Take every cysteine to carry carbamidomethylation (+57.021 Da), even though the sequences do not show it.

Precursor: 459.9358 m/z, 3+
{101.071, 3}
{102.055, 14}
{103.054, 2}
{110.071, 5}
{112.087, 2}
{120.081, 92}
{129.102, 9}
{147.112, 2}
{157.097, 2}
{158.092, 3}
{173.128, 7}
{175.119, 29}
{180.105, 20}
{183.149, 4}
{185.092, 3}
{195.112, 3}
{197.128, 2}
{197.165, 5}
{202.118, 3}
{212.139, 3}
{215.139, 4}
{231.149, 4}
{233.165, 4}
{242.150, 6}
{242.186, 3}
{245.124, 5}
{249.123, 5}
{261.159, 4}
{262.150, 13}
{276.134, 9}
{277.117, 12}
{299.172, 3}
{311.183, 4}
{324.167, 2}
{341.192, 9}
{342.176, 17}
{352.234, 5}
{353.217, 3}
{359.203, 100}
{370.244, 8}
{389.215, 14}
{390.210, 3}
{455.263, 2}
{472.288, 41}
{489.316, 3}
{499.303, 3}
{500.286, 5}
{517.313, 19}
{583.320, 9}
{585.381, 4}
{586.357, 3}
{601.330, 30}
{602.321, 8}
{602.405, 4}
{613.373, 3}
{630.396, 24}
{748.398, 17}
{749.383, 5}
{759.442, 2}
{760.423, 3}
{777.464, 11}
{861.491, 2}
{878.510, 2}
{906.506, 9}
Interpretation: KLQFLFELPSR
Chance of being right: 0.99
Lower-ranked matches: -
Formula: C66H104N16O16
Theoretical neutral mass: 1376.7816 Da
Precursor mass error: +2.9 ppm
Explained intensity: 86%
Backbone bonds with an ion: 9 of 10
Protein: Vacuolar protein sorting-associated protein 51 homolog (VPS51, Q9UID3)
Protein positions: 176-186
Organism: Homo sapiens
Order not shown by the fragments: K1-L2
Interpreted peaks:
| m/z | ion |
|---|---|
| 359.203 | y3 |
| 120.081 | imm F |
| 472.288 | y4 |
| 601.330 | y5 |
| 175.119 | y1 |
| 630.396 | b5 |
| 180.105 | y3 2+ |
| 517.313 | b4 |
| 748.398 | y6 |
| 342.176 | y3-NH3 |
| 102.055 | imm E |
| 389.215 | internal-LQF |
| 262.150 | y2 |
| 277.117 | internal-FE |
| 777.464 | b6 |
| 276.134 | internal-QF |
| 906.506 | b7 |
| 583.320 | y5-H2O |
| 341.192 | y3-H2O |
| 370.244 | b3 |
| 242.150 | internal-LQ |
| 249.123 | internal-FE-CO |
| 245.124 | y2-NH3 |
| 352.234 | b3-H2O |
| 500.286 | b4-NH3 |
| 233.165 | internal-FL-CO |
| 261.159 | internal-FL |
| 602.405 | a5 |
| 242.186 | b2 |
| 353.217 | b3-NH3 |
| 613.373 | b5-NH3 |
| 158.092 | y1-NH3 |
| 489.316 | a4 |
| 101.071 | imm Q |
| 185.092 | internal-PS |
| 499.303 | b4-H2O |
| 455.263 | y4-NH3 |
| 112.087 | imm R-NH3 |
| 878.510 | a7 |
| 157.097 | internal-PS-CO |

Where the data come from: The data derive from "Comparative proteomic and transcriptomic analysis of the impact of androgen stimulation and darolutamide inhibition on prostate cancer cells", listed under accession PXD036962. The sample is from Homo sapiens. The sample: strain: VCaP; material: prostate cancer cell line. Digest: trypsin. The instrument was Q Exactive Plus, and the fragmentation method was HCD.